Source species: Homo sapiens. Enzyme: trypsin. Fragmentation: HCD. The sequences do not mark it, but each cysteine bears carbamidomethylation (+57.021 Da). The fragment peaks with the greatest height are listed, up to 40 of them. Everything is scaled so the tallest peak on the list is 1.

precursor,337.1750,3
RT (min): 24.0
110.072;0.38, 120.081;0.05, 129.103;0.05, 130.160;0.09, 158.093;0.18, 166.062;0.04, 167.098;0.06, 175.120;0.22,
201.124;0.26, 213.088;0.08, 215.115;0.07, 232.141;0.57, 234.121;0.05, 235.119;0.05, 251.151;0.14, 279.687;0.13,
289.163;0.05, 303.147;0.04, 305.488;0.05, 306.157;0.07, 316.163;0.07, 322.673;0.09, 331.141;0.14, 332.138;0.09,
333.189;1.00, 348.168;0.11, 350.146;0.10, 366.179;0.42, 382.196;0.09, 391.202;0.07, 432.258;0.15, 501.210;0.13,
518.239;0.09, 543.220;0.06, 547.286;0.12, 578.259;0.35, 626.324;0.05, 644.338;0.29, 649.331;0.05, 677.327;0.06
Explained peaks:
175.120: y1 +R
232.141: y2 +G
333.189: y3 +T
167.098: y3 2+
432.258: y4 +V
547.286: y5 +D
644.338: y6 +P
322.673: y6 2+
391.202: y7 2+ +H
366.179: b3 +N(deam)LH
578.259: b5 +PD
677.327: b6 +V
158.093: y1-NH3
215.115: y2-NH3
316.163: y3-NH3
626.324: y6-H2O
382.196: y7-H2O 2+
348.168: b3-H2O
201.124: a2
649.331: a6
213.088: int(PD)
235.119: int(HP)
251.151: int(LH)
350.146: int(HPD)
110.072: imm(H)
Candidate: N(deam)LHPDVTGR
ID confidence: very strong
PTMs: deamidation on N1
Elemental formula: C42H68N14O15
Calculated monoisotopic mass: 1008.4989 Da
Precursor error: +4.3 ppm
Explained intensity: 82%
Backbone bonds with an ion: 7 of 8